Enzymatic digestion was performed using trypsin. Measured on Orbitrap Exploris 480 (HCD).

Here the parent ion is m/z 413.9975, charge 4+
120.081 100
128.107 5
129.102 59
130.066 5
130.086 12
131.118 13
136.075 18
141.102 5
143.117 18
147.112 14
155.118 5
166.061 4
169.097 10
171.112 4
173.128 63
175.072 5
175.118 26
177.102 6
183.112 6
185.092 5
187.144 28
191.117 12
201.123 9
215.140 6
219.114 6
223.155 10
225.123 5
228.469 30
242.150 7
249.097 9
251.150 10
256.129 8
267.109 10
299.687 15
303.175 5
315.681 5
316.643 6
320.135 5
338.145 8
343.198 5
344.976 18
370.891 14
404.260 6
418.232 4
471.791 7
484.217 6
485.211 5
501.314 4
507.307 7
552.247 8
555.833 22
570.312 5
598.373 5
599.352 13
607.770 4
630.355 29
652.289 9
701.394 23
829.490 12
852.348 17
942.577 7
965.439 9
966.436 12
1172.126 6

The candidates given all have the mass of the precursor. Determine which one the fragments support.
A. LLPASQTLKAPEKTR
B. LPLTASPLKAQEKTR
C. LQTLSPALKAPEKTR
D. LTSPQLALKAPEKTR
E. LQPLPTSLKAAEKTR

LQTLSPALKAPEKTR, listed as C. How many b and y ions does each candidate match? 8 for A, 2 for B, 14 for C, 10 for D and 3 for E.

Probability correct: 0.99
Peak labels: 175.118 is y1, 404.260 is y3, 630.355 is y5, 315.681 is y5(2+), 701.394 is y6, 829.490 is y7, 942.577 is y8, 471.791 is y8(2+), 507.307 is y9(2+), 555.833 is y10(2+), 370.891 is y10(3+), 599.352 is y11(2+), 242.150 is b2, 343.198 is b3, 225.123 is b2-NH3, 256.129 is SPA internal